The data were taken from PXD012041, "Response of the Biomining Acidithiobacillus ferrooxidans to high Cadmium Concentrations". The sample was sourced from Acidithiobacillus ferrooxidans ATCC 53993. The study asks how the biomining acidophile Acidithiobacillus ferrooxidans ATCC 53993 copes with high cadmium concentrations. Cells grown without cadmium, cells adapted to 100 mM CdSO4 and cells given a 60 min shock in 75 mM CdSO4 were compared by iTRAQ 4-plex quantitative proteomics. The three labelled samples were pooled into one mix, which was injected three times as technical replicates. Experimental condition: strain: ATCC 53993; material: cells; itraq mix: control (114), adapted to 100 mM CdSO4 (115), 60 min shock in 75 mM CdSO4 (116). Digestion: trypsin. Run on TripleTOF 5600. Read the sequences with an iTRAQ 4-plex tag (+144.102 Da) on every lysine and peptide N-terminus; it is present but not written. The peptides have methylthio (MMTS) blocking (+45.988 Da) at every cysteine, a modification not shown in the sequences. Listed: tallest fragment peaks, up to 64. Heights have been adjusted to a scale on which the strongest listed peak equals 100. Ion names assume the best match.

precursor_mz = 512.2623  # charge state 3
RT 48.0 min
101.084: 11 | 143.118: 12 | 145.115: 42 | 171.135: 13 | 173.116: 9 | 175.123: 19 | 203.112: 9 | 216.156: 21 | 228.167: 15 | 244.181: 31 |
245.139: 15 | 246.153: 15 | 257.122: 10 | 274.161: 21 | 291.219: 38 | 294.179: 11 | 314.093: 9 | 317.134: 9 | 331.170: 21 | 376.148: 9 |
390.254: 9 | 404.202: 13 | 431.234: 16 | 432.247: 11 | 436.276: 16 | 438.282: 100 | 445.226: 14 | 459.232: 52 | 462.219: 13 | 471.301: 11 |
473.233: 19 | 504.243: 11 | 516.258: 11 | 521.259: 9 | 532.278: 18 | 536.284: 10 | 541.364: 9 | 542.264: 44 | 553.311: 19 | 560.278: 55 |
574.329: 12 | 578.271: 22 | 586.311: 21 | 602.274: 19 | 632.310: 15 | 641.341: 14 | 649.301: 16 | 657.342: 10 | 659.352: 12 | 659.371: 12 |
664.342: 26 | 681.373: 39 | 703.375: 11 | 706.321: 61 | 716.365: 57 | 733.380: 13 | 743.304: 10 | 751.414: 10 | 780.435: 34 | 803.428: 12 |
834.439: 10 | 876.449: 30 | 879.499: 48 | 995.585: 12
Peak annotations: y4+ 521.259; y5+ 578.271; y6+ 649.301; y7+ 706.321; y9+ 876.449; b2+ 331.170; b3+ 459.232; b4+ 560.278; b5+ 659.352; b6+ 716.365; b4-H2O+ 542.264; b5-H2O+ 641.341; a1+ 246.153; a3+ 431.234; internal AGQ 257.122
Proposed peptides:
- EGQTVGIGAGQMSR | almost certain, 99%
PTMs: only the fixed ones | Elemental formula: C59[13C]3H107N20[15N]O22S | Mass error: -2.6 ppm | Share of listed intensity explained: 33% | Cleavages seen: 9 of 13 | Protein match: Bifunctional purine biosynthesis protein PurH (purH, B5EL42) | Species: Acidithiobacillus ferrooxidans | Precursor neutral mass: 1533.765 Da